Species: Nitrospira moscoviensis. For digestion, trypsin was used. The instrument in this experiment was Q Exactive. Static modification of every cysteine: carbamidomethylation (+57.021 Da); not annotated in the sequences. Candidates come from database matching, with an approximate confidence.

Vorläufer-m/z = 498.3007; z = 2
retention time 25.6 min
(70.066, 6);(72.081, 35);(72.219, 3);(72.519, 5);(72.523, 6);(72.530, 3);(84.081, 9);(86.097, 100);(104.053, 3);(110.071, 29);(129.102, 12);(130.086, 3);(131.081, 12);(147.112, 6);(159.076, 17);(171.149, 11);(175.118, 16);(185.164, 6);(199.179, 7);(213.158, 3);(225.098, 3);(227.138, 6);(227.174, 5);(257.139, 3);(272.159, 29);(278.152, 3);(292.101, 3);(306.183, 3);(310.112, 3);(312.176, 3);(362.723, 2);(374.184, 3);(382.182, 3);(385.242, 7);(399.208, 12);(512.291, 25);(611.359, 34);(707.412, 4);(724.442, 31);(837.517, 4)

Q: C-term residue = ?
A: Arginine (R).

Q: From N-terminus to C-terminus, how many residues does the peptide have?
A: Residues: 9.

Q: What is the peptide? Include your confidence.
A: SAILVISHR
Assignment confidence: very high
Other contenders: none in contention

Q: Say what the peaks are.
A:
imm V	72.081
imm L/I	86.097
imm H	110.071
a(2)	131.081
b(2)	159.076
y(1)	175.118
internal LV-CO	185.164
internal IL-CO	199.179
internal LV	213.158
internal SH	225.098
internal IL	227.174
b(3)	272.159
y(5)++	306.183
y(2)	312.176
y(6)++	362.723
y(3)-NH3	382.182
b(4)	385.242
y(3)	399.208
y(4)	512.291
y(5)	611.359
y(6)-NH3	707.412
y(6)	724.442